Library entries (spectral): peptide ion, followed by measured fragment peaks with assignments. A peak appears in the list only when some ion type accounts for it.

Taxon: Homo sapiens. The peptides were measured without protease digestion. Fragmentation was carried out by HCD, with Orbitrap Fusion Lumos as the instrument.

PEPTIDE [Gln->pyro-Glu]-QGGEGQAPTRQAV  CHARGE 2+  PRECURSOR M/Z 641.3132
186.087 10 internal-GQ
187.071 27 internal-GE
244.093 20 internal-GGE
355.125 15 b4
394.136 6 b5-H2O
412.146 9 b5
483.268 9 internal-PTRQ
522.194 10 b6-H2O
540.204 18 b6
554.305 14 internal-PTRQA
611.242 36 b7
671.384 100 y6
742.421 45 y7
965.447 11 b10
1093.495 12 b11
1164.543 7 b12
Confidence: 99%

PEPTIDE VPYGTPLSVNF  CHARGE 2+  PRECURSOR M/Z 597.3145
120.081 64 immonium F
159.113 16 internal-SV-CO
166.086 55 y1
187.108 14 internal-SV
214.119 14 internal-VN
221.092 20 internal-YG
262.118 8 y2-H2O
263.103 50 y2-NH3
280.129 52 y2
280.166 9 internal-PLS-H2O
298.177 8 internal-PLS
318.145 8 internal-PYG
397.245 11 internal-PLSV
419.192 32 internal-PYGT
490.266 10 a5
500.251 13 b5-H2O
511.288 8 internal-PLSVN
518.261 47 b5
629.329 16 internal-PYGTPL
700.404 9 a7
710.388 11 b7-H2O
728.398 32 b7
797.420 100 b8-H2O
815.430 39 b8
896.488 23 b9-H2O
914.499 19 b9
1028.543 15 b10
Confidence: 98%

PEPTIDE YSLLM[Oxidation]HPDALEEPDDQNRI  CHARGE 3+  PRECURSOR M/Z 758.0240
136.076 45 immonium Y
223.108 17 a2
251.102 11 b2
346.175 10 b3-H2O
429.209 53 y7(2+)
522.745 9 b9(2+)
530.304 18 y4
645.329 19 y5
760.361 21 y6
824.882 8 y14(2+)
857.411 100 y7
980.485 9 b9-CH4SO
986.454 17 y8
1044.476 13 b9
1115.499 18 y9
1157.562 11 b10
1286.603 10 b11
1415.651 9 b12
1511.700 13 y13
Confidence: 99%

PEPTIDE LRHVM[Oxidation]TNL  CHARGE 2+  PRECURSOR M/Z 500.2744
110.071 7 immonium H
216.098 7 internal-TN
229.118 7 y2-NH3
246.144 6 y2
249.090 6 internal-M[Oxidation]T
253.166 10 b2-NH3
253.664 8 b4(2+)
270.192 11 b2
327.181 33 b5(2+)
368.700 17 b6-H2O(2+)
377.706 10 b6(2+)
407.251 14 b3
425.722 12 b7-H2O(2+)
426.214 15 b7-NH3(2+)
434.726 28 b7(2+)
435.219 100 y7-NH3(2+)
443.732 5 y7(2+)
468.274 10 prec-CH4SO(2+)
478.327 8 a4
491.268 6 prec-H2O(2+)
491.763 7 prec-NH3(2+)
506.319 33 b4
589.357 6 b5-CH4SO
653.356 21 b5
754.404 5 b6
868.444 10 b7
869.431 33 y7-NH3
Confidence: 99%